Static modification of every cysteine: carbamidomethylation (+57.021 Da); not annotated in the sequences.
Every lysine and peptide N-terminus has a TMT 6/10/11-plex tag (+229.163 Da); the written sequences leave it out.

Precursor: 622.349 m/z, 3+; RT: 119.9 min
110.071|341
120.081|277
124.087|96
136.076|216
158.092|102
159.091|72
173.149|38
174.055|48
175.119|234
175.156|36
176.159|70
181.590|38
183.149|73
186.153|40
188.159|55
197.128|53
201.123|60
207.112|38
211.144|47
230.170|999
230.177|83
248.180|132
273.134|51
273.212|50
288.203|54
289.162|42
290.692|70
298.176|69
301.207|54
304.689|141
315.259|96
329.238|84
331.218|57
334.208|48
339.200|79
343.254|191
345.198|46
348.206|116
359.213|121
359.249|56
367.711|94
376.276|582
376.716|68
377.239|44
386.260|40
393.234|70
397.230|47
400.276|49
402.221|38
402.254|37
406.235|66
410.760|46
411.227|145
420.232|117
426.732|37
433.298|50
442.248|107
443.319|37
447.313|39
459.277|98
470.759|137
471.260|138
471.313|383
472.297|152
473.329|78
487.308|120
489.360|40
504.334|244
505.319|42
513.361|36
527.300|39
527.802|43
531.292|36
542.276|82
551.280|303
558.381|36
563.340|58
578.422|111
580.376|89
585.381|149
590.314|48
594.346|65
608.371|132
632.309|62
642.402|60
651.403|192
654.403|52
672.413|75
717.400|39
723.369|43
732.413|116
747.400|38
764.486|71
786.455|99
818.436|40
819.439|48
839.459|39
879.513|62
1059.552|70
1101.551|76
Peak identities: 376.276 [y1], 504.334 [y2], 651.403 [y3], 764.486 [y4], 879.513 [y5], 343.254 [b1], 471.313 [b2], 608.371 [b3], 304.689 [b3(2+)], 348.206 [b4(2+)], 376.716 [b5(2+)], 839.459 [b6], 420.232 [b6(2+)], 1101.551 [b8], 551.280 [b8(2+)], 359.249 [y1-17], 487.308 [y2-17], 339.200 [b4-18(2+)], 367.711 [b5-18(2+)], 411.227 [b6-18(2+)], 542.276 [b8-18(2+)], 315.259 [a1], 443.319 [a2], 580.376 [a3], 110.071 [immonium H], 120.081 [immonium F], 230.170 [cleaved tag]
Leading candidate: LQHSGSFDLFQK
ID confidence: very high
Close rivals: none
Mods: only the fixed ones | Elemental formula: C80[13C]8H135N19[15N]2O23 | Explained intensity: 51% | Protein match: Macrophage stimulating 1 (MST1, A0A8D2A868) | Measured neutral mass: 1864.025 Da

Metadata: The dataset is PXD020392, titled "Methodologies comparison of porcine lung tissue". Taxon: Sus scrofa domesticus. Conditions of this sample: material: lung tissue; tmt mix: control and hydrogen sulfide inhalation lung samples; fraction: fraction 4. The protease here was trypsin. The fragmentation method was HCD, and the measurements were made on Orbitrap Fusion Lumos.